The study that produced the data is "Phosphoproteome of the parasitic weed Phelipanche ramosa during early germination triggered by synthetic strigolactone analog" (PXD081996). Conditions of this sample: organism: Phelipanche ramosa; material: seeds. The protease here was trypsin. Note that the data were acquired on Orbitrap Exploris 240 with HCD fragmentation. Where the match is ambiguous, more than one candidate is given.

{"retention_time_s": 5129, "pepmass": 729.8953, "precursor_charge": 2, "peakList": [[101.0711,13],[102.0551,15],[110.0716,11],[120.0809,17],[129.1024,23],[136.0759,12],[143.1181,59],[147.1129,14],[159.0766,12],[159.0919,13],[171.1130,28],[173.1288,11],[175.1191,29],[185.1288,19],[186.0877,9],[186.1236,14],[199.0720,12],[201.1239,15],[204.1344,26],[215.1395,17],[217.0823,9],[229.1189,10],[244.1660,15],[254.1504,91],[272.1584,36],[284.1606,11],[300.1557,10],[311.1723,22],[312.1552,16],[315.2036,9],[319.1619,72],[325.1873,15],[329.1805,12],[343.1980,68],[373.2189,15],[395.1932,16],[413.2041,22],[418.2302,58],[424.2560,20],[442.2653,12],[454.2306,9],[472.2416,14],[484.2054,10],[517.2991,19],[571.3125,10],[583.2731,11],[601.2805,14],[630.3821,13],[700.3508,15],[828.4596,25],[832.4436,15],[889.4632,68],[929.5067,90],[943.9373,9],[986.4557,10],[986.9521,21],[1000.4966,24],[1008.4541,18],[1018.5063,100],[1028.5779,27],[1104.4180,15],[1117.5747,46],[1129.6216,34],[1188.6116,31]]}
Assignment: ESITVTVQEVTPR
How sure: 99%
Modifications: none; Calculated mass: 1457.7726 Da; Precursor mass error: +2.4 ppm; Cleavages seen: 7 of 12; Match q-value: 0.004; Residues the ladder does not order: E1-S2, V7-V10, T11-P12
What each peak is:
ion	m/z
imm. Q	101.0711
a(1)	102.0551
y(1)	175.1191
b(2)-H2O	199.0720
b(2)	217.0823
b(3)-H2O	312.1552
y(3)	373.2189
b(4)-H2O	413.2041
y(7)	828.4596
y(8)	929.5067
y(9)	1028.5779
y(10)	1129.6216